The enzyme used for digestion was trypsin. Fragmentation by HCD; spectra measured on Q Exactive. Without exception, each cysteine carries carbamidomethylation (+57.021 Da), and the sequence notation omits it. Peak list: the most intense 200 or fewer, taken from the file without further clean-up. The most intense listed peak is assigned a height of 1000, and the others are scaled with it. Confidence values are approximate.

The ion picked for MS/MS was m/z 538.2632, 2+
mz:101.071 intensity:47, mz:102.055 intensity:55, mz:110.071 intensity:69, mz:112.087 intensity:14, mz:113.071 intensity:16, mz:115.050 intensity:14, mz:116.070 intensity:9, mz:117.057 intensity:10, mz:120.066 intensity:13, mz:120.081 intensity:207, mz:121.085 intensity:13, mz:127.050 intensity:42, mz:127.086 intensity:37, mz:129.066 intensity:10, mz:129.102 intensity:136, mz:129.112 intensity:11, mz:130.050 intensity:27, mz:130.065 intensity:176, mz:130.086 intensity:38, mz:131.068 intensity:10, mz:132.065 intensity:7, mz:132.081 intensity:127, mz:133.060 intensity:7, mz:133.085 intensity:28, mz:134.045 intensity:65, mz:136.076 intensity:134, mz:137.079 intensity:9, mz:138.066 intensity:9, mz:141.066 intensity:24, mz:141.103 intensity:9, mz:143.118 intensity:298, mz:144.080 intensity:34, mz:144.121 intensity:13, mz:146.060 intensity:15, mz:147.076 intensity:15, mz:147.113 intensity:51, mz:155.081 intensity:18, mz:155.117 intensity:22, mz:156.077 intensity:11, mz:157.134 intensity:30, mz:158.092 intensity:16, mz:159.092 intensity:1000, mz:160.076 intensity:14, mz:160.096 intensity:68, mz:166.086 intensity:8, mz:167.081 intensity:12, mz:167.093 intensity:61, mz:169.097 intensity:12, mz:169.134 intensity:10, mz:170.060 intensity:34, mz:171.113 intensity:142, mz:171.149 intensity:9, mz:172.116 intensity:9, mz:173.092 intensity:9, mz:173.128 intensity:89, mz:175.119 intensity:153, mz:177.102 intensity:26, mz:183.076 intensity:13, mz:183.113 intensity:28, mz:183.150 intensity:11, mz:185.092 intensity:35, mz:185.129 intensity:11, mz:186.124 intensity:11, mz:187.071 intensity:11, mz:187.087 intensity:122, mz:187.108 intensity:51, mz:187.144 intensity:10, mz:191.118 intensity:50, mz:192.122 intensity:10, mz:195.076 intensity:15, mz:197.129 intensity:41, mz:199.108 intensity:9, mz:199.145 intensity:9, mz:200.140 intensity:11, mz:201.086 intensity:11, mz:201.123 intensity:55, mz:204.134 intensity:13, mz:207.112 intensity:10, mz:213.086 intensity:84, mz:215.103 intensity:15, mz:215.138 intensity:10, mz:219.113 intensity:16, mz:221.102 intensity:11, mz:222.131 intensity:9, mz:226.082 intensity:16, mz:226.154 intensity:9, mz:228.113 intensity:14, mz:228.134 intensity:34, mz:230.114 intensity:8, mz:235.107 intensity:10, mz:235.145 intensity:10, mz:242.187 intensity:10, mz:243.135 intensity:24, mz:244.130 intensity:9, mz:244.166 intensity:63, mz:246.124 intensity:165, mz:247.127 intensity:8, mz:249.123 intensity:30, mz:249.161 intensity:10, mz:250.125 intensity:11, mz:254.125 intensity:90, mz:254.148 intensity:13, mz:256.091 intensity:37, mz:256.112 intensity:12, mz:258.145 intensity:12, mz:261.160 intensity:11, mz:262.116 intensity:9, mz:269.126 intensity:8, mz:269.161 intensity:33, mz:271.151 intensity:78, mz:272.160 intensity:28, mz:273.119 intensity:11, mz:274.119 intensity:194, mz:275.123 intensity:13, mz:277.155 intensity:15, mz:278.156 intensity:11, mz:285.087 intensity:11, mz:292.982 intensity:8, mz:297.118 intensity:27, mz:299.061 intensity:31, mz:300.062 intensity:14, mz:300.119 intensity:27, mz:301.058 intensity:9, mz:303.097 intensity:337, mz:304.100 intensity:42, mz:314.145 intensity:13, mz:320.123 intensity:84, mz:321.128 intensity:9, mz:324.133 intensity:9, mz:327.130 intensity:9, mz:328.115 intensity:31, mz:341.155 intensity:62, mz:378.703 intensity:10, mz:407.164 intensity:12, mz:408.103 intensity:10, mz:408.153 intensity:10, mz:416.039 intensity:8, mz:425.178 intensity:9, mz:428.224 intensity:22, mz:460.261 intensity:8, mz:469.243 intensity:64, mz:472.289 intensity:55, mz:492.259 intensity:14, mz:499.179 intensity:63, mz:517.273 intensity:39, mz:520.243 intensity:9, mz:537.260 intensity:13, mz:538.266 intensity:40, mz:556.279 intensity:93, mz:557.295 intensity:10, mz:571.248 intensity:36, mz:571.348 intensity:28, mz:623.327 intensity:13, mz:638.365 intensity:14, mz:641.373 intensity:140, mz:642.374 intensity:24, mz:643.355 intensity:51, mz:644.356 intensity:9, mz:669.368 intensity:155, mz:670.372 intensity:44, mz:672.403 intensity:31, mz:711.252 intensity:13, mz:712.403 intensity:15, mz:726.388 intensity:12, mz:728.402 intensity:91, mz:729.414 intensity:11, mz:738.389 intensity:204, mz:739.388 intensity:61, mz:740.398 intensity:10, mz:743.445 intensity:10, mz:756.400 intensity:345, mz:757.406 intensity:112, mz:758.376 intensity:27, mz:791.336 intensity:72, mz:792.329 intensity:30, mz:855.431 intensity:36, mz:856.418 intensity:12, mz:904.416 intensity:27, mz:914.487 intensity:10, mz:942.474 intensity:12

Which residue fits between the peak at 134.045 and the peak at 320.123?
Gap of 186.078 observed, consistent with residue mass 186.079 for tryptophan (W).

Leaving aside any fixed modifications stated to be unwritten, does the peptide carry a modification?
None.

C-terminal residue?
D, aspartate.

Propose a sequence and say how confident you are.
NRPTSISWD
Certainty: confident
Not ruled out: -

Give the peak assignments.
159.092 (immonium W), 756.400 (b7), 738.389 (b7-H2O), 669.368 (b6), 641.373 (a6), 757.406 (b7 isotope), 556.279 (b5), 728.402 (a7), 254.125 (b2-NH3), 320.123 (y2), 271.151 (b2), 160.096 (immonium W isotope), 134.045 (y1), 469.243 (b4), 739.388 (b7-H2O isotope), 670.372 (b6 isotope), 642.374 (a6 isotope), 112.087 (immonium R-NH3), 942.474 (b8), 129.112 (immonium R), 914.487 (a8), 378.703 (b7 2+), 321.128 (y2 isotope), 520.243 (y4)

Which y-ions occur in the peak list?
y1, y2 and y4.

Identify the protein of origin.
Phosphatidylethanolamine-binding protein 1 (PEBP1, P30086), residues 48 to 56.

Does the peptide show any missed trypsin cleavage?
Missed sites: 0.

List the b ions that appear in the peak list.
b2, b4, b5, b6, b7 and b8.